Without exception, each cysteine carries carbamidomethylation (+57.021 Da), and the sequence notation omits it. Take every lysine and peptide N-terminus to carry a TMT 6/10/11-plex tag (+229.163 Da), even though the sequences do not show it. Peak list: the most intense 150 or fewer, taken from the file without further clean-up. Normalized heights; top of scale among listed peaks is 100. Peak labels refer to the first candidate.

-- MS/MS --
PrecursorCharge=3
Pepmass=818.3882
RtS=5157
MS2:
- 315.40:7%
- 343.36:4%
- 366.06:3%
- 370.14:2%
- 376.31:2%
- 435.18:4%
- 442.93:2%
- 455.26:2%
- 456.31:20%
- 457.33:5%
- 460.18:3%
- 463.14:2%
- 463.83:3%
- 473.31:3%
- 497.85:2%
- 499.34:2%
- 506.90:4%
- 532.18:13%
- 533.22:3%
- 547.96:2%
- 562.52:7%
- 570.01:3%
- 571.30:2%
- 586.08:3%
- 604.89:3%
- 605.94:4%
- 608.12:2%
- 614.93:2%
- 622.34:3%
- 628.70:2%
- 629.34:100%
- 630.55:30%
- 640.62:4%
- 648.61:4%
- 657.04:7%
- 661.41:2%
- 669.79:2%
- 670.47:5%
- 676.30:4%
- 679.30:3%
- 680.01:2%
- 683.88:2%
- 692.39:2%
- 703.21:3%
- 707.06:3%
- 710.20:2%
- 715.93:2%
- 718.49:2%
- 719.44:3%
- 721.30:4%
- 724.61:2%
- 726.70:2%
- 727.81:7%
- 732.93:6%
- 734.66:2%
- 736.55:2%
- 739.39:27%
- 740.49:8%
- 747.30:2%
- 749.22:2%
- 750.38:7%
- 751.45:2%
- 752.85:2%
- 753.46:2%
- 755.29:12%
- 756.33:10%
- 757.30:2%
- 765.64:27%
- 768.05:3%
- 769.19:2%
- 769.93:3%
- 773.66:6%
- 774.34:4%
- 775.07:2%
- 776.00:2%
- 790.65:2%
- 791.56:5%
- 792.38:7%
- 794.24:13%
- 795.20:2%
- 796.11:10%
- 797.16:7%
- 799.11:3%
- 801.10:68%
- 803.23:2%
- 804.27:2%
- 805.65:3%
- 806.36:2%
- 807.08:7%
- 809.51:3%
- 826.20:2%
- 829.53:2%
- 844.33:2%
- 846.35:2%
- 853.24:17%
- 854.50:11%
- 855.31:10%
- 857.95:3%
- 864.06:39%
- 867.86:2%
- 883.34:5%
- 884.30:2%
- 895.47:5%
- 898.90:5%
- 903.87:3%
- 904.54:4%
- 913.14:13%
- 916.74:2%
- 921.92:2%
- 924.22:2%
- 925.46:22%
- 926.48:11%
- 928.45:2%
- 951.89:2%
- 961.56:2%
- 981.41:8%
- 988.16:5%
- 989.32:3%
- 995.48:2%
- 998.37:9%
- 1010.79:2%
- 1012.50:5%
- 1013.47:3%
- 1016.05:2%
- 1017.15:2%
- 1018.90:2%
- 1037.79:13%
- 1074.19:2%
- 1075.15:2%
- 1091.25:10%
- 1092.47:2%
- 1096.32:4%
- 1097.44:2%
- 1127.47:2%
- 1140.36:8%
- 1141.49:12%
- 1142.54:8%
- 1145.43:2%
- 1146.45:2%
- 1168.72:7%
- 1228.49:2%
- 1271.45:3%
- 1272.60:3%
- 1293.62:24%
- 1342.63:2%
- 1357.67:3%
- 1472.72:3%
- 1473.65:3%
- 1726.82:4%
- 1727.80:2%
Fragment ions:
y3: 435.18
y4: 532.18
y5: 629.34
y6: 796.11
y7: 853.24
y8: 924.22
y9: 981.41
y10: 1096.32
b2: 456.31
b5: 739.39
b6: 925.46
b7: 1012.50
b8: 1141.49
b9: 1228.49
b10: 1357.67
b11: 1472.72
b12²⁺: 765.64
b13²⁺: 801.10
b15²⁺: 913.14
b19²⁺: 1140.36
y7-H3PO4: 755.29
y9-H3PO4: 883.34
y10-H3PO4: 998.37
y11-H3PO4: 1127.47
b4-H2O: 622.34
b15-H3PO4: 1726.82
b15-H3PO4²⁺: 864.06
b19-H3PO4²⁺: 1091.25
b2+i: 457.33
y4+i: 533.22
b5+i: 740.49
y9-H3PO4+i: 884.30
b6+i: 926.48
b7+i: 1013.47
y10+i: 1097.44
b8+i: 1142.54
b15-H3PO4+i: 1727.80
Top candidate: LLPSVWSESEDGAGS(ph)PPPYR
Match confidence: 99%
Modified residues: phosphorylation on S15; Chemical formula: C104[13C]4H163N25[15N]O37P; Monoisotopic mass: 2452.1515 Da; Matched intensity: 53%; Source protein: Methyl-CpG-binding domain protein 1 (MBD1, Q9UIS9); Taxon: Homo sapiens

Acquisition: Sample origin: Homo sapiens. Enzymatic digestion was performed using trypsin. Instrument: Orbitrap Fusion Lumos; fragmentation: CID. Fragments were measured at unit resolution, so match them within 0.5 m/z.